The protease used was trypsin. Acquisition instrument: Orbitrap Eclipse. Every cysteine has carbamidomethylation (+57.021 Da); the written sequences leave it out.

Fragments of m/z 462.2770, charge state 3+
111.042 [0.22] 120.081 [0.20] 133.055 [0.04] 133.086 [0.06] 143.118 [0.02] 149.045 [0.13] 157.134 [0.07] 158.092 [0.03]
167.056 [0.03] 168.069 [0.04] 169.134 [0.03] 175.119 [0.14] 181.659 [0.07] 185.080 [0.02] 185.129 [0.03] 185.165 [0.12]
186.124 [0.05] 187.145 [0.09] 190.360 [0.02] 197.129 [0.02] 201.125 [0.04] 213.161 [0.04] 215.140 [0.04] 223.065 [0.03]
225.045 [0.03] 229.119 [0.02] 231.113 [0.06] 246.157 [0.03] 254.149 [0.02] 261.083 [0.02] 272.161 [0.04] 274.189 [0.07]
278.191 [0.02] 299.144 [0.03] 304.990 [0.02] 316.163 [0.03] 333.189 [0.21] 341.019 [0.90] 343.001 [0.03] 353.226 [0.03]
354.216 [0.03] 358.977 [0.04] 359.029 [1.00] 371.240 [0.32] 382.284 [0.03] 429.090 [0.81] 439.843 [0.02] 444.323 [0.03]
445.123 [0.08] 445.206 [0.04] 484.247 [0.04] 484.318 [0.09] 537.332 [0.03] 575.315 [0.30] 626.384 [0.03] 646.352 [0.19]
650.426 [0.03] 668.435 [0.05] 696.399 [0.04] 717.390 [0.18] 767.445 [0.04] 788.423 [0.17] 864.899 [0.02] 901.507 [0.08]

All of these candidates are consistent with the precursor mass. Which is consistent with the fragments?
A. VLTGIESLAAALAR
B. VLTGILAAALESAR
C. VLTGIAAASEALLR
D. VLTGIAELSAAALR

Option B. b and y ions matched: 5 for A, 11 for B, 5 for C and 4 for D.

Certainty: 99%
Explained peaks: y1-17 = 158.092; y1 = 175.119; a2 = 185.165; b2 = 213.161; y2 = 246.157; int LTG-18 = 254.149; int LTG = 272.161; y3-17 = 316.163; y3 = 333.189; y4-17 = 445.206; b5 = 484.318; y5 = 575.315; y6 = 646.352; b7-18 = 650.426; b7 = 668.435; y7 = 717.390; y8 = 788.423; y9 = 901.507